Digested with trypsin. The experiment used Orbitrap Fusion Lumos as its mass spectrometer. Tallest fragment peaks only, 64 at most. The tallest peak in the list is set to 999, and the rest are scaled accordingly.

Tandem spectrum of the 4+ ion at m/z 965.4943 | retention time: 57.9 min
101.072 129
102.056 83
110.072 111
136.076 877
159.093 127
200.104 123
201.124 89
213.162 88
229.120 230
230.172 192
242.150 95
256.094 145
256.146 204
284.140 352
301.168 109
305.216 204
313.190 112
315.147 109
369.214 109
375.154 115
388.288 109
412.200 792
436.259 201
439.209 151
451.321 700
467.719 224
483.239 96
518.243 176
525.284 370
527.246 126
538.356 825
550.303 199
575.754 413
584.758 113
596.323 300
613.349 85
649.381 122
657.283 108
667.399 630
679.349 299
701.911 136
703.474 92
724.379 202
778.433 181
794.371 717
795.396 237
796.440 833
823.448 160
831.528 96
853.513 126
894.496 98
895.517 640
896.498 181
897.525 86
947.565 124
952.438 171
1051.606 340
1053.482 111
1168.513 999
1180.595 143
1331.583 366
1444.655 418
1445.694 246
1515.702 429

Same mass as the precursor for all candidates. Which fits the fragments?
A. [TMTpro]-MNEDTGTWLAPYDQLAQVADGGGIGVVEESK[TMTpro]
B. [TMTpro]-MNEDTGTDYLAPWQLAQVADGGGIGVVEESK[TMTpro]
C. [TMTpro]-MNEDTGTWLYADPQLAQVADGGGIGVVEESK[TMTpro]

The answer is B. The matched b and y ions number 12 for A, 16 for B and 13 for C.

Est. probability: 99%
Explained peaks:
* 101.07 = imm Q
* 102.06 = imm E
* 136.08 = imm Y
* 159.09 = imm W
* 200.10 = internal-AQ
* 201.12 = internal-VE-CO
* 229.12 = internal-VE
* 242.15 = internal-QL
* 256.15 = internal-PW-CO
* 284.14 = internal-PW
* 305.22 = intact tag
* 313.19 = internal-QLA
* 315.15 = internal-WQ
* 375.15 = internal-DTGT
* 412.20 = internal-PWQ
* 436.26 = b1
* 451.32 = y1
* 483.24 = internal-APWQ
* 525.28 = internal-PWQL
* 538.36 = y2
* 550.30 = b2
* 596.32 = internal-PWQLA
* 649.38 = y3-H2O
* 667.40 = y3
* 679.35 = b3
* 724.38 = internal-PWQLAQ
* 778.43 = y4-H2O
* 794.37 = b4
* 796.44 = y4
* 895.52 = y5
* 952.44 = b6
* 1051.61 = y7
* 1053.48 = b7
* 1168.51 = b8
* 1331.58 = b9
* 1444.66 = b10
* 1515.70 = b11